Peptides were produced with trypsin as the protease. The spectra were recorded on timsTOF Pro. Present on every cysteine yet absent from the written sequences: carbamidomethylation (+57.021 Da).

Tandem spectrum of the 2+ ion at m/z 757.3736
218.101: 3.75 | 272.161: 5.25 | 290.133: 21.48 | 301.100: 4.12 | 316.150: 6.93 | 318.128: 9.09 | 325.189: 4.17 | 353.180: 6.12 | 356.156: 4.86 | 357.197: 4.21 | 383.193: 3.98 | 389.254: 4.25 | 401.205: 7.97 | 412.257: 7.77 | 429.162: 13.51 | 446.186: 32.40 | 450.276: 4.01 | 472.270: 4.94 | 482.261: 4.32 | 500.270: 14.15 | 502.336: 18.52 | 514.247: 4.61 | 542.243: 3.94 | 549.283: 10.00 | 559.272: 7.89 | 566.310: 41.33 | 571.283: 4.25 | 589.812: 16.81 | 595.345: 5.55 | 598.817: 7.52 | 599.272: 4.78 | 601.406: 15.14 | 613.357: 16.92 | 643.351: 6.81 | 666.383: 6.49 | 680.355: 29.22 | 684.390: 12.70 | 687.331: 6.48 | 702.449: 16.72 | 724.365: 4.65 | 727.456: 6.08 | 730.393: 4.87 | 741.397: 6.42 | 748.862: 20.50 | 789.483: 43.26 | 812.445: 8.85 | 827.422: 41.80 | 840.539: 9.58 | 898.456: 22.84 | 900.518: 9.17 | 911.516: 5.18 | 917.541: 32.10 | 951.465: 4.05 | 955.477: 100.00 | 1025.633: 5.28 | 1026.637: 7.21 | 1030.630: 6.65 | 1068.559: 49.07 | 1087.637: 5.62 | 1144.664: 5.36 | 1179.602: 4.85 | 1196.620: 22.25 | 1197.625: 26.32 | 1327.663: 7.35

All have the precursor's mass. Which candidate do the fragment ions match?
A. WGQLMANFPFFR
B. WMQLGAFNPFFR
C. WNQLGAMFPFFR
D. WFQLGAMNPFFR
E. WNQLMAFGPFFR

The answer is B, WMQLGAFNPFFR. Matched b and y ions: 5 for A, 13 for B, 2 for C, 3 for D and 2 for E.

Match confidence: 0.99
Ions assigned:
  566.310 y4+
  680.355 y5+
  827.422 y6+
  898.456 y7+
  955.477 y8+
  1068.559 y9+
  1196.620 y10+
  598.817 y10++
  1327.663 y11+
  318.128 b2+
  446.186 b3+
  559.272 b4+
  687.331 b6+
  549.283 y4-NH3+
  1179.602 y10-NH3+
  429.162 b3-NH3+
  542.243 b4-NH3+
  599.272 b5-NH3+
  290.133 a2+
  748.862 precursor-NH3++
  1197.625 y10+ isotope